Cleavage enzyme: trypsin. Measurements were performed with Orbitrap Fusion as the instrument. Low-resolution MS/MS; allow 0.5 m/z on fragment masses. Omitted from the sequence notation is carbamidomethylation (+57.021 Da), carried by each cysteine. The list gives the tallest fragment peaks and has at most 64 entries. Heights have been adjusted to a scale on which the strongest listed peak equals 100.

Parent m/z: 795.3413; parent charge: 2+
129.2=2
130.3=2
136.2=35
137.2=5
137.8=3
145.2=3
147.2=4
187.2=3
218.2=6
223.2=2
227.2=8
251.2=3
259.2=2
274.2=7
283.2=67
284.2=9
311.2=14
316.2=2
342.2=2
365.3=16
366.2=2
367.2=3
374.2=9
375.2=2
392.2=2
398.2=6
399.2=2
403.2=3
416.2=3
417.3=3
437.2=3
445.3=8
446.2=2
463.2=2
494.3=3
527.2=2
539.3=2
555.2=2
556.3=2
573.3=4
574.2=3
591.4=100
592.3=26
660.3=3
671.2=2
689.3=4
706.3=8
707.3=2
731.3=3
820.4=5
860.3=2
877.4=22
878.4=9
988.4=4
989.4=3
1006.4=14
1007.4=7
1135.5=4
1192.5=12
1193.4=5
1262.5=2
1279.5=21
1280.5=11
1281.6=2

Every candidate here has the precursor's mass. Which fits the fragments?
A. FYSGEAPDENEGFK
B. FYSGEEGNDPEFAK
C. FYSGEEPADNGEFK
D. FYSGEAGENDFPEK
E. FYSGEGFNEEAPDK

B, peptide FYSGEEGNDPEFAK. Matched b and y ions by option: 7 for A, 14 for B, 8 for C, 8 for D and 7 for E.

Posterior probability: 99%
Marked peaks: 136.2 (imm Y); 147.2 (y1); 218.2 (y2); 283.2 (a2); 311.2 (b2); 365.3 (y3); 366.2 (y3 M+1); 398.2 (b3); 399.2 (b3 M+1); 437.2 (b4-H2O); 494.3 (y4); 556.3 (a5); 573.3 (y5-H2O); 591.4 (y5); 592.3 (y5 M+1); 689.3 (y6-NH3); 706.3 (y6); 707.3 (y6 M+1); 820.4 (y7); 860.3 (y8-NH3); 877.4 (y8); 878.4 (y8 M+1); 988.4 (y9-H2O); 1006.4 (y9); 1007.4 (y9 M+1); 1135.5 (y10); 1192.5 (y11); 1193.4 (y11 M+1); 1262.5 (y12-NH3); 1279.5 (y12); 1280.5 (y12 M+1)